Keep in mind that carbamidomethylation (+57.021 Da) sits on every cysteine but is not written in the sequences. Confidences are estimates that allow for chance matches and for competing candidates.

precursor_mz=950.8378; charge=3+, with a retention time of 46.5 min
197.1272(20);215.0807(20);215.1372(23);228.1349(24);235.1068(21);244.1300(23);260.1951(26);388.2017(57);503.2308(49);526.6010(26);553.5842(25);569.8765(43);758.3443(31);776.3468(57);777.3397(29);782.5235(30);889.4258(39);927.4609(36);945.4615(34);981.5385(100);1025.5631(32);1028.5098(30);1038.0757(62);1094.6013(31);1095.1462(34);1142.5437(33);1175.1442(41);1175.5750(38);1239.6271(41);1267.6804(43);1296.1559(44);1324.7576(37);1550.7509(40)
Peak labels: 260.1951 -> y2, 782.5235 -> y7, 569.8765 -> y10^2+, 981.5385 -> y19^2+, 1038.0757 -> y20^2+, 1094.6013 -> y21^2+, 1267.6804 -> y24^2+, 388.2017 -> b4, 503.2308 -> b5, 776.3468 -> b7, 889.4258 -> b8, 1175.5750 -> b12, 1239.6271 -> b24^2+, 1296.1559 -> b25^2+, 758.3443 -> b7-H2O, 228.1349 -> internal LGG
Candidate: MGKADCLLGGATYSTADTVRPALQLIK [good]
Modifications: only the fixed ones | Chemical formula: C123H208N34O39S2 | Backbone bonds with an ion: 11 of 26 | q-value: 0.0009 | Neutral mass: 2849.492 Da

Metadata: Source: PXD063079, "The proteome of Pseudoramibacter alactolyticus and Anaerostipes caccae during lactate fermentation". The study covers Anaerostipes caccae and Pseudoramibacter alactolyticus. Conditions of this sample: material: cells; time: mid-exponential phase. Digested with trypsin. The spectra come from Q Exactive, and fragmentation was by HCD.